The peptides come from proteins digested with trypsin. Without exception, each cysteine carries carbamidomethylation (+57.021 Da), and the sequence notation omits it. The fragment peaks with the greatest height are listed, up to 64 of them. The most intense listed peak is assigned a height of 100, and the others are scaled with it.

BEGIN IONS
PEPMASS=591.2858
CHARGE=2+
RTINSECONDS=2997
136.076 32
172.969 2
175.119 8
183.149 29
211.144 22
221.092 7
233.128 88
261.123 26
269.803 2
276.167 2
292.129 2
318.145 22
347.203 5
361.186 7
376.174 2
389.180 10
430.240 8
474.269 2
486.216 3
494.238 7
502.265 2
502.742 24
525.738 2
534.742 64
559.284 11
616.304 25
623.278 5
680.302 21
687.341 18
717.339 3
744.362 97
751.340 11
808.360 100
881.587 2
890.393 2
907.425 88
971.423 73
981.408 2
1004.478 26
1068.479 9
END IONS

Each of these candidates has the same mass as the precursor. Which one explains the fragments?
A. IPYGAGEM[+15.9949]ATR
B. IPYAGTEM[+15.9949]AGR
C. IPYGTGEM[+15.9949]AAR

Candidate A, IPYGAGEM[+15.9949]ATR.

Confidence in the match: secure
Explained peaks: immonium Y at 136.076; y(1) at 175.119; a(2) at 183.149; b(2) at 211.144; int YG at 221.092; int PY-CO at 233.128; int PY at 261.123; y(2) at 276.167; int YGA at 292.129; int PYG at 318.145; y(3) at 347.203; y(7)++ at 376.174; int PYGA at 389.180; y(4)-CH4SO at 430.240; a(5) at 474.269; y(9)++ at 486.216; y(4) at 494.238; b(5) at 502.265; y(10)-CH4SO++ at 502.742; y(10)-H2O++ at 525.738; y(10)++ at 534.742; b(6) at 559.284; y(6)-CH4SO at 616.304; y(5) at 623.278; y(6) at 680.302; y(7)-CH4SO at 687.341; y(8)-CH4SO at 744.362; y(7) at 751.340; y(8) at 808.360; y(9)-CH4SO at 907.425; y(9) at 971.423; y(10)-CH4SO at 1004.478; y(10) at 1068.479